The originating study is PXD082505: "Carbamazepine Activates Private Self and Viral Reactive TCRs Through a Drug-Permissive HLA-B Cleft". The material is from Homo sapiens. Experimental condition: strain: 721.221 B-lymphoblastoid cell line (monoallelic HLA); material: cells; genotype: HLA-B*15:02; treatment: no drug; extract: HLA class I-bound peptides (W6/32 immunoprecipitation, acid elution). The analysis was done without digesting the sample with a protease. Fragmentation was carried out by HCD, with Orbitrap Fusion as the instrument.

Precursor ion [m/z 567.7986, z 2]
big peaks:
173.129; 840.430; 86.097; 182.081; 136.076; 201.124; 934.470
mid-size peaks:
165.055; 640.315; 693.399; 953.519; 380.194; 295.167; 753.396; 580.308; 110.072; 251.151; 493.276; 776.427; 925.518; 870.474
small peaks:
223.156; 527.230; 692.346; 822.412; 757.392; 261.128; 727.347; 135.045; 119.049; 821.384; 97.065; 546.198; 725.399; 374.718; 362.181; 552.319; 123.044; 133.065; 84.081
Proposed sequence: SLLEHIM(ox)IY
How sure: 0.99
Modified residues: oxidation on M7; Chemical formula: C52H83N11O15S; Theoretical neutral mass: 1133.5791 Da; Share of listed intensity explained: 84%; Cleavages seen: 7 of 8; From protein: cAMP and cAMP-inhibited cGMP 3',5'-cyclic phosphodiesterase 10A (PDE10A, Q9Y233); Residues: 545-553; Taxon: Homo sapiens; Neutral mass: 1133.583 Da; Order taken from the database: S1-L2
Peak identities: 173.129 (a2), 840.430 (b7), 86.097 (imm(L/I)), 182.081 (y1), 136.076 (imm(Y)), 201.124 (b2), 934.470 (y7), 693.399 (b6), 953.519 (b8), 380.194 (LEH internal), 295.167 (y2), 580.308 (b5), 110.072 (imm(H)), 251.151 (HI internal), 493.276 (LLEH internal), 776.427 (b7-CH4SO), 925.518 (a8), 870.474 (y7-CH4SO), 223.156 (HI-CO internal), 527.230 (EHIM(ox) internal), 692.346 (y5), 822.412 (b7-H2O), 757.392 (y6-CH4SO), 261.128 (IM(ox) internal), 821.384 (y6), 362.181 (LEH-H2O internal), 552.319 (a5)